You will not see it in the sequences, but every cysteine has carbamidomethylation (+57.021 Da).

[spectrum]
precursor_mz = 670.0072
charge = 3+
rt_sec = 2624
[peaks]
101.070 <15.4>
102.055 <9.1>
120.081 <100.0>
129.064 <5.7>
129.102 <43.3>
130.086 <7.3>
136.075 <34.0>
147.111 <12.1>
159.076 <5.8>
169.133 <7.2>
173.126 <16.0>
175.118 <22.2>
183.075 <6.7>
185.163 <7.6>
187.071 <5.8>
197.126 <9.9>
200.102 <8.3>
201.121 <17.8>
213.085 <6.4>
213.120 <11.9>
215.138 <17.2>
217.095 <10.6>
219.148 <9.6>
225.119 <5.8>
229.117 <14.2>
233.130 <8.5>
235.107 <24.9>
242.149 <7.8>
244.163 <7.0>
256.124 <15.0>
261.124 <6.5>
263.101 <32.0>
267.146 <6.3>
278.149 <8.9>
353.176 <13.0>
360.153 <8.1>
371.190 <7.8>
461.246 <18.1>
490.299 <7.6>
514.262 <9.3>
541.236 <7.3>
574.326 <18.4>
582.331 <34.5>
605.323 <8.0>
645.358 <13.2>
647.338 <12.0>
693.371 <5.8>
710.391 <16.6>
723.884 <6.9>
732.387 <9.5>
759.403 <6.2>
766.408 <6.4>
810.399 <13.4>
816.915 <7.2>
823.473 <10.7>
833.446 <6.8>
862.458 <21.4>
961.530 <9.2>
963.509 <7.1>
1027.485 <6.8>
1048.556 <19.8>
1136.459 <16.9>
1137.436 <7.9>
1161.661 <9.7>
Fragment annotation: [(175.118, "y1"), (461.246, "y4"), (574.326, "y5"), (645.358, "y6"), (732.387, "y7"), (833.446, "y8"), (371.190, "b3"), (810.399, "y16-H2O++"), (225.119, "b2-H2O"), (353.176, "b3-H2O"), (102.055, "a1"), (215.138, "a2"), (101.070, "imm Q"), (120.081, "imm F")]
Proposed peptide: ELQFPSSLSGETSAITNAR [probable]
Calculated monoisotopic mass: 2006.9909 Da | Precursor mass error: +4.4 ppm | Matched intensity: 31% | Bonds covered: 7 of 18 | Order not shown by the fragments: E1-Q3, F4-E11, T16-A18

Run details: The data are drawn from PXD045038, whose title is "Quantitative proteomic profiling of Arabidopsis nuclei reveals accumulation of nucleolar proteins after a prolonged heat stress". Sample species: Arabidopsis thaliana. Sample details: strain: Col-0; material: seedling nuclei; time: 15-day-old seedlings; medium: MS medium with 1% sucrose; extract: nuclear protein extract. The digestion used trypsin. MS used: Q Exactive Plus.